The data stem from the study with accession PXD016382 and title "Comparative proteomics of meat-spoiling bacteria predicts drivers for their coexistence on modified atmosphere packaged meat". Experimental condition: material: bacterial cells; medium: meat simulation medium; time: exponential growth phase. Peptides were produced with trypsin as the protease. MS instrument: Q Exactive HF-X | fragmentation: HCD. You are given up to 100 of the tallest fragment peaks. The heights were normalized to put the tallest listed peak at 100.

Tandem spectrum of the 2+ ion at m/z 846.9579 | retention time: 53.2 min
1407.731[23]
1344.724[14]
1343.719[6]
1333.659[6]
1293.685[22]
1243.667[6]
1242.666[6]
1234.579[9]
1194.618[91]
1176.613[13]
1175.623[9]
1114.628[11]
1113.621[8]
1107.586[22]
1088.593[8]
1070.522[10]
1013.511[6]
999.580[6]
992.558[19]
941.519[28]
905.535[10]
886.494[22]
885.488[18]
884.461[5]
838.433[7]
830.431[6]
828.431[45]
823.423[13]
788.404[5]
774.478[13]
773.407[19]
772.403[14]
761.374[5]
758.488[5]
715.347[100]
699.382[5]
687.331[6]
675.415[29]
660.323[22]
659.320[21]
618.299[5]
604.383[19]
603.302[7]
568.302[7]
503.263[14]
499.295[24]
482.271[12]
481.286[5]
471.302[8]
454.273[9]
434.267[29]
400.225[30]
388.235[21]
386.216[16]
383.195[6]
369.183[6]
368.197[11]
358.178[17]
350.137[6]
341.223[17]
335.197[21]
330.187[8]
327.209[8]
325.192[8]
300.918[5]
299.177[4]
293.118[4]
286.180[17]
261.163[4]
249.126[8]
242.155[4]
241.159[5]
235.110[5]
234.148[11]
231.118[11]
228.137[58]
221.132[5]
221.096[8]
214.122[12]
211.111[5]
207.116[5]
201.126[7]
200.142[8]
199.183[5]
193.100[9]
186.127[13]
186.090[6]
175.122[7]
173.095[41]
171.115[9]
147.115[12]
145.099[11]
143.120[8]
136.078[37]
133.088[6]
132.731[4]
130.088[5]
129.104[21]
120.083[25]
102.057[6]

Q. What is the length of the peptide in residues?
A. 17 residues in total.

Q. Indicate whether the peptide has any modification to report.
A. None.

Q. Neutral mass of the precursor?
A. Mass (neutral) 1691.901 Da, computed as (m/z − 1.00728) × 2.

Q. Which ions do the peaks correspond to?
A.
147.115 → y1 +K
234.148 → y2 +S
335.197 → y3 +T
434.267 → y4 +V
675.415 → y7 +AGI
774.478 → y8 +V
992.558 → y10 +SM
1107.586 → y11 +D
1194.618 → y12 +S
1293.685 → y13 +V
1407.731 → y14 +N
173.095 → b2 +TA
286.180 → b3 +I
400.225 → b4 +N
499.295 → b5 +V
129.104 → y1-H2O
130.088 → y1-NH3
1176.613 → y12-H2O
383.195 → b4-NH3
481.286 → b5-H2O
482.271 → b5-NH3
145.099 → a2
471.302 → a5
228.137 → internal VAG
299.177 → internal AIN
327.209 → internal INV
341.223 → internal VAGI

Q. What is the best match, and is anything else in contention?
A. TAINVSDSMVAGIVTSK (firm, 99%)
Further peaks fit a co-eluting peptide: GALKEEANAEGYESFIIPDDVGGR [z=3] - y1 175.122, b3 242.155, y4 388.235, y5 503.263, b7 699.382, y7 715.347, y8 828.431, b9 884.461, y9 941.519, b10 1013.511, b11 1070.522, y10 1088.593, y11 1175.623